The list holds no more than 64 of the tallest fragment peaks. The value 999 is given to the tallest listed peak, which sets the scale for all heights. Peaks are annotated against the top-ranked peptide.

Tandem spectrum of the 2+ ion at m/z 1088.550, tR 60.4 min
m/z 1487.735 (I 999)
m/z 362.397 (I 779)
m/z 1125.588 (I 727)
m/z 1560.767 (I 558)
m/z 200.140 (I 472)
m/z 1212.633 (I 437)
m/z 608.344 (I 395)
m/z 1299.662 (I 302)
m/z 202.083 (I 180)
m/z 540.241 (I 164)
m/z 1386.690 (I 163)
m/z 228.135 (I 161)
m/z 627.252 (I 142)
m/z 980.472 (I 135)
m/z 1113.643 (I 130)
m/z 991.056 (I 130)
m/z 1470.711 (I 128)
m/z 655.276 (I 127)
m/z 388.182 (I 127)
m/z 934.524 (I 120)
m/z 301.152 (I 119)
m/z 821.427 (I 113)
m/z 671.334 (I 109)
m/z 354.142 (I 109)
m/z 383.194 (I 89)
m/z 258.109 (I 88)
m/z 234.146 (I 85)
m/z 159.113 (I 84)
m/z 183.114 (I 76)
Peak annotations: y5+ 608.34, y10+ 1125.59, y11+ 1212.63, y12+ 1299.66, y13+ 1386.69, y14+ 1487.74, b3+ 301.15, b4+ 388.18, y14-NH3+ 1470.71, b7-H2O+ 671.33, a2+ 159.11, int. NS 202.08
Assignment: SVNSSTITSSSPFSSVSNFIK
Estimated probability: 90%
Alternative assignments: none found
Formula: C94H150N24O35
Bond coverage: 8 of 20
Taxon: Dictyostelium discoideum
Residues the ladder does not order: S1-N3, S5-I7, P12-V16, S17-K21

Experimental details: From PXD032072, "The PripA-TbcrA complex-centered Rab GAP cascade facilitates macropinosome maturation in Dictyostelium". The sample material stems from Dictyostelium discoideum. The proteins had been digested by trypsin. Precursors were fragmented using HCD; instrument: Q Exactive.